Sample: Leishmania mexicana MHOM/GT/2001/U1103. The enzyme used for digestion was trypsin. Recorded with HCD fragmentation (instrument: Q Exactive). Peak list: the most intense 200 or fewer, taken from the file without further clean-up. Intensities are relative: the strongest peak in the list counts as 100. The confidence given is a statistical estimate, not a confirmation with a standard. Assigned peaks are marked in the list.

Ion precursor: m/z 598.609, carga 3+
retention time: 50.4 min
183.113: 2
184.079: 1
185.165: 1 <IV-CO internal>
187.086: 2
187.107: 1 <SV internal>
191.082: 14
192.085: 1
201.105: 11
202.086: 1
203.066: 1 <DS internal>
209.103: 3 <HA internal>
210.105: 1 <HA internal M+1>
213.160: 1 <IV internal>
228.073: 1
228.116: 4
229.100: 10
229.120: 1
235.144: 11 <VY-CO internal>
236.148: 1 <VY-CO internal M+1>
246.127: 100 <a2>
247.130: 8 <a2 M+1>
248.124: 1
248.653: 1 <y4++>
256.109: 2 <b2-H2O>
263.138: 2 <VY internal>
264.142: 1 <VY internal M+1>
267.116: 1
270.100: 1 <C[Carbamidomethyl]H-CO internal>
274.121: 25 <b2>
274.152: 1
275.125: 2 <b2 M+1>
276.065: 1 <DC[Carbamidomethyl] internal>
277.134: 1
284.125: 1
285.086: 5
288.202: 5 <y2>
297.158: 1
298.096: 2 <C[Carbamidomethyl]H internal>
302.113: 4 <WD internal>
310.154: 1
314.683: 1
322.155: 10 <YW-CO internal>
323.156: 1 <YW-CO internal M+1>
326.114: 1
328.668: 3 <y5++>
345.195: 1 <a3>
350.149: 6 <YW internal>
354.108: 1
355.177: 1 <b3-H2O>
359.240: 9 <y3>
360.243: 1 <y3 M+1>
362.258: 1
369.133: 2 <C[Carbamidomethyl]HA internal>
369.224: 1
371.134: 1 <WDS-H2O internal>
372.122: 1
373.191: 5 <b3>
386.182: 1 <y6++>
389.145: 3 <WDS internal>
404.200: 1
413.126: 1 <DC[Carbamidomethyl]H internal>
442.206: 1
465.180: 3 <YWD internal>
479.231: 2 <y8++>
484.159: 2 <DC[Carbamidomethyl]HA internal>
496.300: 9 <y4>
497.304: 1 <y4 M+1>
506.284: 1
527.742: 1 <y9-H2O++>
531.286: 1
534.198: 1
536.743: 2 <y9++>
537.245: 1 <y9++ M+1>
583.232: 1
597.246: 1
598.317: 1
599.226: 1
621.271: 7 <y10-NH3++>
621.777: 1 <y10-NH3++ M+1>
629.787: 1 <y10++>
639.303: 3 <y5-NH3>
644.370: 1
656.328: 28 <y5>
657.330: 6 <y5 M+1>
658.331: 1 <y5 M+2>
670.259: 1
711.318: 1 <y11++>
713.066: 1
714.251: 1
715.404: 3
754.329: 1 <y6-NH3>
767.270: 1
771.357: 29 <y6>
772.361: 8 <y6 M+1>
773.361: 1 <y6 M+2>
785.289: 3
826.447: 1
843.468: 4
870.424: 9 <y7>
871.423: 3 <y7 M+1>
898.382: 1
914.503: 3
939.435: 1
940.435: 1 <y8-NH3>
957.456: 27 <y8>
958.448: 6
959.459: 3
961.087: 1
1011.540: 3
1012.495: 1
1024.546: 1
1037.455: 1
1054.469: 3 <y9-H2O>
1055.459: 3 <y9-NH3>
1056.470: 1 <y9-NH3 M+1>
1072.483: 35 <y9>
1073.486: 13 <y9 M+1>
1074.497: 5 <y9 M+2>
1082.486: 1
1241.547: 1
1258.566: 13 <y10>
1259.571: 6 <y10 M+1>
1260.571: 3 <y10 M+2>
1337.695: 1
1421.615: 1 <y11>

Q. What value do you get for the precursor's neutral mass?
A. 1792.805 Da, where the mass equals 3 times (m/z − 1.00728).

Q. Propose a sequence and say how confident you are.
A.
* C[Carbamidomethyl]IVYWDSVDC[Carbamidomethyl]HAIR, 0.99

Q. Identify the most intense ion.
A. m/z 246.127 is identified as a2, representing the first 2 residues (CI), charge 1+, minus CO.

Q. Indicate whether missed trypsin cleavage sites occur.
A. Zero missed sites.

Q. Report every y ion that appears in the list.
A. y2, y3, y4, y5, y6, y7, y8, y9, y10 and y11.

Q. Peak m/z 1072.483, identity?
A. The annotation at m/z 1072.483 is y9, which stands for the last 9 residues (DSVDCHAIR), charge 1+.